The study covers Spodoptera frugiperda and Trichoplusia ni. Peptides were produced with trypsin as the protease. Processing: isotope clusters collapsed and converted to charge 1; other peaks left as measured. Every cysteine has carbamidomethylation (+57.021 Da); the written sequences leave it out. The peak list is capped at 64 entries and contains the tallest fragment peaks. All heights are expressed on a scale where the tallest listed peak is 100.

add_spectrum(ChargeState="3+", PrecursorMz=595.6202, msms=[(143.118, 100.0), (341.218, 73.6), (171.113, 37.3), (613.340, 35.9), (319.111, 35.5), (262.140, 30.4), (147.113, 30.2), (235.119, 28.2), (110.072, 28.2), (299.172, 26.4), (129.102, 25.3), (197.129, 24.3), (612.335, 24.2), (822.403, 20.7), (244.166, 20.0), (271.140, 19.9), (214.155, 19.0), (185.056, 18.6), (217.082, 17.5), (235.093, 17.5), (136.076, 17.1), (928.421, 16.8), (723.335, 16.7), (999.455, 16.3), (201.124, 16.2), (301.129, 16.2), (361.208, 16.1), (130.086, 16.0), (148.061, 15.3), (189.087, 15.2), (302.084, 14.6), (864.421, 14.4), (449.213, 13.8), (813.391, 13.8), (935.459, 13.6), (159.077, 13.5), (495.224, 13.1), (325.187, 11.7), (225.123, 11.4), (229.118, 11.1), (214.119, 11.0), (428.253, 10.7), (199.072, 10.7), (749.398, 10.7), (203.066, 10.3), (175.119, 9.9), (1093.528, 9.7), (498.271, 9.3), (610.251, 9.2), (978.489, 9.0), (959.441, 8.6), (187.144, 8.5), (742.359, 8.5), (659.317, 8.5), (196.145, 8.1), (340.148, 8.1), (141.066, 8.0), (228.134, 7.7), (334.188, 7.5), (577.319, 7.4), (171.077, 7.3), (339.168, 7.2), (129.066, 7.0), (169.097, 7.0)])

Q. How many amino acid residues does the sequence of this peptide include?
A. The peptide has 17 residues.

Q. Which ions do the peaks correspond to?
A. 147.113 [y1 +K] | 262.140 [y2 +D] | 361.208 [y3 +V] | 498.271 [y4 +H] | 742.359 [y6 +M(ox)P] | 813.391 [y7 +A] | 928.421 [y8 +D] | 999.455 [y9 +A] | 171.113 [b2 +AV] | 299.172 [b3 +Q] | 129.102 [y1-18] | 130.086 [y1-17] | 749.398 [y7-64] | 864.421 [y8-64] | 935.459 [y9-64] | 1093.528 [y11-64] | 143.118 [a2] | 334.188 [int(PHV)] | 341.218 [int(VQL)] | 449.213 [int(PHVD)] | 110.072 [imm H]

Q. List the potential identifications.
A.
#1 AVQLDTGTADAM(ox)PHVDK (confident)

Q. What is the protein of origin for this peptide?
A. non-specific serine/threonine protein kinase (LOC118277362, A0A9R0EWR4, Spodoptera frugiperda), residues 852 to 868 (not unique: other genes encoding it, 1).

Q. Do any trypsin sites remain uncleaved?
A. Count: 0.